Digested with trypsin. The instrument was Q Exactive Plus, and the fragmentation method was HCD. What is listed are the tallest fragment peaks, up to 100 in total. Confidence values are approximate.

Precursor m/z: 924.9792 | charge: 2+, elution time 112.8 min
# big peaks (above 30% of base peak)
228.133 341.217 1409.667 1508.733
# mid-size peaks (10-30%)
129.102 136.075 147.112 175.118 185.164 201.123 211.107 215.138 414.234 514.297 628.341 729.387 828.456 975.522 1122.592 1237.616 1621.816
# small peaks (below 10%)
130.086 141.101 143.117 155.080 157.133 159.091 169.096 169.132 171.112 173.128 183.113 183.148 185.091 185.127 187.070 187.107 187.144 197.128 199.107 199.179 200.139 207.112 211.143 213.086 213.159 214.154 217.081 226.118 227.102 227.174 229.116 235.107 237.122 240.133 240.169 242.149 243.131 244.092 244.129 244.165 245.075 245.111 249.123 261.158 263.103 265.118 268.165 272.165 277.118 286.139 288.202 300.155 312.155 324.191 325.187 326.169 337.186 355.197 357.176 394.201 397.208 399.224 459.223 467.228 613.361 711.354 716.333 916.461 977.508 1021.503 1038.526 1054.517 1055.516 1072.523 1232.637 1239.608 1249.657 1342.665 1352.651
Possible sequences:
1) VQIVGDDFFVTNPERL (99%)
Modifications: none
Elemental formula: C84H129N21O26
Mass error: +1.1 ppm
Matched intensity: 56%
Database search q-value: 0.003
Stretches of unproven order: V1-Q2, P13-E14, R15-L16
Fragment assignments:
173.128 int(VT-CO)
183.113 int(VT-H2O)
185.164 int(IV-CO)
199.107 int(PE-CO)
200.139 a2
201.123 int(VT)
211.107 b2-NH3
213.159 int(IV)
214.154 int(QI-CO)
227.102 int(PE)
228.133 b2
235.107 int(DF-CO)
242.149 int(QI)
263.103 int(DF)
288.202 y2
324.191 b3-NH3
341.217 b3
514.297 y4
628.341 y5
729.387 y6
828.456 y7
916.461 precursor-NH3++
975.522 y8
1021.503 b9
1122.592 y9
1237.616 y10
1352.651 y11
1409.667 y12
1508.733 y13
1621.816 y14